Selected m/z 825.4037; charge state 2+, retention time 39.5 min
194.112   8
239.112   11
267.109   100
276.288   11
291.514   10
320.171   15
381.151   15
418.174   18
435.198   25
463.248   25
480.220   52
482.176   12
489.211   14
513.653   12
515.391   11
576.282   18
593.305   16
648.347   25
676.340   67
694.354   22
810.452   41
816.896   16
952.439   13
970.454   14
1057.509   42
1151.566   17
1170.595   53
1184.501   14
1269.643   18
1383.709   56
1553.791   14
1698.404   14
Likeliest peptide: HENVISC[Carbamidomethyl]PHLGASTK
Probability: 90%
Formula: C69H112N22O23S | Theoretical neutral mass: 1648.7991 Da | Precursor mass error: -3.8 ppm | Share of listed intensity explained: 56% | Bond coverage: 6 of 14 | Species: Homo sapiens | Observed mass: 1648.793 Da | Order taken from the database: H1-E2, S6-C7, P8-L10, G11-K15
Peak labels: a2 at 239.112, b2 at 267.109, b3 at 381.151, y5 at 463.248, b4 at 480.220, b5-NH3 at 576.282, b5 at 593.305, y8 at 810.452, precursor-NH3++ at 816.896, y10 at 1057.509, y11 at 1170.595, y13 at 1383.709

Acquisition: The sample was taken from Homo sapiens. Experimental condition: material: cell lysate tryptic digest; method: 1D RP UHPLC-MS/MS, 360 min gradient. The fragmentation method was HCD.